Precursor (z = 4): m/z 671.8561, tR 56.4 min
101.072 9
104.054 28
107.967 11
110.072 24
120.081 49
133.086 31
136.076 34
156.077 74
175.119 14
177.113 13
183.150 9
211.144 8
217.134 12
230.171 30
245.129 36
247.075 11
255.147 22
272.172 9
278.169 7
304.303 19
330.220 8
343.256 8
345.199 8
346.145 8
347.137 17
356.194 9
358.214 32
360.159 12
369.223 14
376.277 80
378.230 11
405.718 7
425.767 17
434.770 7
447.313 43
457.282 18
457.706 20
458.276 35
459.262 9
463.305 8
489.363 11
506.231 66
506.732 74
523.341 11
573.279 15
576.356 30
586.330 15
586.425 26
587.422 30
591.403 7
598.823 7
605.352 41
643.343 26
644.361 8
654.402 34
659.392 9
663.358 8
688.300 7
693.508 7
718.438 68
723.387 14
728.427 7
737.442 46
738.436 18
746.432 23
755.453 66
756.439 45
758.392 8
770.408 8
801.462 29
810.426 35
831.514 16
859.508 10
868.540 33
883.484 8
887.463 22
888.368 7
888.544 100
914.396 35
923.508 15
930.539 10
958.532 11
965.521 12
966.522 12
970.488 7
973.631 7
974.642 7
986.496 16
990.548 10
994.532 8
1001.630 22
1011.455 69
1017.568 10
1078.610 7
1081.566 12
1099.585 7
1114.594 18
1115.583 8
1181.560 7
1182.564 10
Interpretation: (+229.16)-DIPVTIMDVFDQSALSM(+15.99)EAK(+229.16)
Certainty: confident
Modified residues: a TMT 6/10/11-plex tag on the N-terminus, oxidation on M17 and a TMT 6/10/11-plex tag on K20; Chemical formula: C112[13C]8H196N24[15N]2O38S2; Monoisotopic mass: 2683.3854 Da; Explained intensity: 30%; Bond coverage: 14 of 19; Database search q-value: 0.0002; Source protein: Maspardin (Spg21, A0A8I6AIT6); Stretches of unproven order: P3-V4, M7-D8, V9-Q12
Explained peaks:
101.072  Imm-Q
104.054  Imm-M
120.081  Imm-F
230.171  intact tag
345.199  b1
346.145  internal MDV
360.159  internal IMD
376.277  y1
405.718  y5(2+)
447.313  y2
458.276  b2
576.356  y3
654.402  b4
659.392  y4-64
723.387  y4
737.442  b5-18
755.453  b5
810.426  y5
859.508  y6-64
868.540  b6
923.508  y6
994.532  y7
1081.566  y8
1114.594  b8
Probable co-eluting peptide: (+229.16)-IFDLIGLPPEDDWPR/3 at m/z 671.36, with y1 175.119, y2 272.172, y4 573.279, b3 605.352, b4 718.438, b5 831.514, b6 888.544, y7 914.396, b7 1001.630, y8 1011.455, y10 1181.560

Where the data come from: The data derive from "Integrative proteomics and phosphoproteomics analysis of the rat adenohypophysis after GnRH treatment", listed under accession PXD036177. The specimen is from Rattus norvegicus. Experimental condition: material: adenohypophysis; multiplexed conditions: negative control and GnRH (gonadorelin) treated. Peptides were produced with trypsin as the protease. Fragment spectra were generated by HCD and measured on Q Exactive HF.